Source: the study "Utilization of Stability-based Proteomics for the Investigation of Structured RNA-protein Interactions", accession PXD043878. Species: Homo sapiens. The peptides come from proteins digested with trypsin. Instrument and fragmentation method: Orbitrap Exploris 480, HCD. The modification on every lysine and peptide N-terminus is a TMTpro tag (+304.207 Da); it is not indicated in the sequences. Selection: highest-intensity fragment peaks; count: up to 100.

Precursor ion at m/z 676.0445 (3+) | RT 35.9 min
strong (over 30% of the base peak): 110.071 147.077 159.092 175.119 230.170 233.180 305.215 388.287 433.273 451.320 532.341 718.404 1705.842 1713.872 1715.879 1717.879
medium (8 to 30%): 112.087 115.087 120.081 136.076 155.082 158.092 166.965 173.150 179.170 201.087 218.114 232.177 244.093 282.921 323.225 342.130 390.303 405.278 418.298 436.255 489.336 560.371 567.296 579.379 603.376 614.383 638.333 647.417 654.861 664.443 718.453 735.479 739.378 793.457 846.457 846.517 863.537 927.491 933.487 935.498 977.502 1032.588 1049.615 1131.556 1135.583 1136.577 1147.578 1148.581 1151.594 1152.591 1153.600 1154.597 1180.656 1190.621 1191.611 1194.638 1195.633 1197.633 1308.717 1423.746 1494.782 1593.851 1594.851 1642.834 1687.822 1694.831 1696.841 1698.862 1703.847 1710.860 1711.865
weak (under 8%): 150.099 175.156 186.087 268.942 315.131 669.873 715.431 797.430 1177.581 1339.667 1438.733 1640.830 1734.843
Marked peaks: 175.12 [y1 +R] | 664.44 [y3 +GK] | 735.48 [y4 +A] | 863.54 [y5 +Q] | 1049.62 [y6 +W] | 1180.66 [y7 +M] | 1308.72 [y8 +Q] | 654.86 [y8(2+)] | 1423.75 [y9 +D] | 1494.78 [y10 +A] | 1593.85 [y11 +V] | 797.43 [y11(2+)] | 433.27 [b1 +Q] | 532.34 [b2 +V] | 603.38 [b3 +A] | 718.40 [b4 +D] | 846.46 [b5 +Q] | 977.50 [b6 +M] | 158.09 [y1-NH3] | 647.42 [y3-NH3] | 718.45 [y4-NH3] | 846.52 [y5-NH3] | 1032.59 [y6-NH3] | 739.38 [y10-NH3(2+)] | 405.28 [a1] | 315.13 [internal ADQ] | 112.09 [imm. R-NH3] | 159.09 [imm. W] | 305.22 [whole tag] | 1594.85 [y11 isotope]
Best match: QVADQMWQAGKR
Confidence: 99%
Also possible: -
Monoisotopic mass: 2025.1075 Da
Precursor mass error: +2.1 ppm
Matched intensity: 35%
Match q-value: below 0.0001
Protein's organism: Homo sapiens